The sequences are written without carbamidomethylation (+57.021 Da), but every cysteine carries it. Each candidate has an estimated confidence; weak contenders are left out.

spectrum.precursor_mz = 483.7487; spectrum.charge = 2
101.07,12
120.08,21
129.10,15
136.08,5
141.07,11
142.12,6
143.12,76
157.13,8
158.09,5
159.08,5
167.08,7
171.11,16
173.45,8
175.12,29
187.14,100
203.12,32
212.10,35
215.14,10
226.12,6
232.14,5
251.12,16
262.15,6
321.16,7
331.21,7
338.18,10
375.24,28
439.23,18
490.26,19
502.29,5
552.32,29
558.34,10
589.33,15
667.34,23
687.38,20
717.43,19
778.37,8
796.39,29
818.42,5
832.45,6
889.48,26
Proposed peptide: GLEDLTYR
Probability correct: 99%
PTMs: none
Elemental formula: C42H67N11O15
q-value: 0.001
From protein: Pyruvate synthase (nifJ, D5RDA3)
Protein's organism: Fusobacterium nucleatum
Measured neutral mass: 965.483 Da
Order not shown by the fragments: G1-L2
Assigned peaks: 136.08 -> Y immonium; 143.12 -> a2; 158.09 -> y1-NH3; 171.11 -> b2; 175.12 -> y1; 321.16 -> y2-NH3; 338.18 -> y2; 439.23 -> y3; 552.32 -> y4; 667.34 -> y5; 778.37 -> y6-H2O; 796.39 -> y6
Likely also present: TLGTALGDKVDISR, 3+, precursor 482.60. Ions: 215.14 -> b2; 262.15 -> y2; 375.24 -> y3; 490.26 -> y4; 589.33 -> y5; 717.43 -> y6; 832.45 -> y7; 889.48 -> y8

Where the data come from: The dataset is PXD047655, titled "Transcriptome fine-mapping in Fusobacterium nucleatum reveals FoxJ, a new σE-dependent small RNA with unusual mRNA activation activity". The sample is from Fusobacterium nucleatum subsp. nucleatum ATCC 23726. The digesting enzyme was trypsin. Instrument: Orbitrap Fusion (fragmentation by HCD).